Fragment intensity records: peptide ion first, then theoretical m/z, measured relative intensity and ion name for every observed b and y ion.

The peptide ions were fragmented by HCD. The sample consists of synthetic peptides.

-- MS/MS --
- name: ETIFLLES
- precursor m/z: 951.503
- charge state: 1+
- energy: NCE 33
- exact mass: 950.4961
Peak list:
231.098: 22 = b2
235.092: 11 = y2
344.182: 100 = b3
491.250: 74 = b4
604.334: 32 = b5
717.418: 10 = b6

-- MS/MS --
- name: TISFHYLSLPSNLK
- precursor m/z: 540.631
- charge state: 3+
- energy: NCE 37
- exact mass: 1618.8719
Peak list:
147.113: 12 = y1
215.139: 15 = b2
260.197: 10 = y2
279.666: 12 = y5 2+
302.171: 1 = b3
374.240: 10 = y3
461.272: 15 = y4
558.325: 100 = y5
586.327: 19 = y10 2+
671.409: 9 = y6
703.377: 3 = y12 2+
749.362: 5 = b6
758.441: 20 = y7
862.446: 1 = b7
871.525: 19 = y8
949.478: 2 = b8
1034.588: 17 = y9
1171.647: 2 = y10

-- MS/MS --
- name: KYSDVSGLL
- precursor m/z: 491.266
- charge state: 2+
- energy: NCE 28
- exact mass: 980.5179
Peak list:
132.102: 75 = y1
245.186: 11 = y2
292.166: 1 = b2
369.177: 1 = b7 2+
494.225: 6 = b4
593.293: 8 = b5
680.325: 7 = b6
737.346: 100 = b7
850.430: 88 = b8

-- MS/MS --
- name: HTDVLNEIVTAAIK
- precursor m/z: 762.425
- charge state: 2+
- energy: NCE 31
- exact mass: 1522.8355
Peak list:
147.113: 49 = y1
239.114: 100 = b2
260.197: 42 = y2
331.234: 28 = y3
354.141: 38 = b3
402.271: 26 = y4
405.193: 17 = b7 2+
453.209: 42 = b4
461.735: 34 = b8 2+
503.319: 42 = y5
511.269: 23 = b9 2+
561.793: 30 = b10 2+
566.293: 26 = b5
597.312: 4 = b11 2+
602.387: 28 = y6
632.830: 6 = b12 2+
680.336: 13 = b6
715.471: 17 = y7
809.379: 51 = b7
844.514: 11 = y8
922.463: 47 = b8
958.557: 40 = y9
1021.531: 32 = b9
1071.641: 43 = y10
1122.579: 8 = b10
1170.709: 17 = y11
1193.616: 11 = b11
1264.653: 36 = b12
1285.736: 57 = y12
1377.737: 8 = b13
1386.784: 38 = y13